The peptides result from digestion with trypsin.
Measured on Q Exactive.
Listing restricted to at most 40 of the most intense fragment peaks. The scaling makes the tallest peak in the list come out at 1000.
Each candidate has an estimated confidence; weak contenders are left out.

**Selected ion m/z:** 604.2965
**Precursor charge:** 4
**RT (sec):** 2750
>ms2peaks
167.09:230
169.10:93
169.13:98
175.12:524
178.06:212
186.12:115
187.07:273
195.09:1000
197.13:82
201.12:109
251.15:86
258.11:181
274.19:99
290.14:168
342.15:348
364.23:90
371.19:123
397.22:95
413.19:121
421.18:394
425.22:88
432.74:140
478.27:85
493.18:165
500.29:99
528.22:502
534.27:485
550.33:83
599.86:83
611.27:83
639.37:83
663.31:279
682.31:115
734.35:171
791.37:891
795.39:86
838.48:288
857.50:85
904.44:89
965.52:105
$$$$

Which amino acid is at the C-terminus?
Arginine (R).

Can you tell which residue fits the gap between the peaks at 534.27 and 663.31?
Here the gap is 129.04, a match for glutamate (E) with its residue mass of 129.04.

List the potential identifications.
1. GHFADPSTKKPEGGTLGAELMDR	near certain

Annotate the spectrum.
195.09 is b2 | 791.37 is y7 | 175.12 is y1 | 528.22 is b5 | 534.27 is y4 | 421.18 is y3 | 342.15 is b3 | 663.31 is y5 | 187.07 is int. AD | 167.09 is a2 | 258.11 is int. GAE | 734.35 is y6 | 290.14 is y2 | 371.19 is int. LGAE | 413.19 is b4

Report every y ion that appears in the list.
y1, y2, y3, y4, y5, y6 and y7.

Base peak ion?
The peak at m/z 195.09 is assigned to b2, which represents the first 2 residues (GH), charge 1+.

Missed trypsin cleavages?
The sequence shows 1: after K9.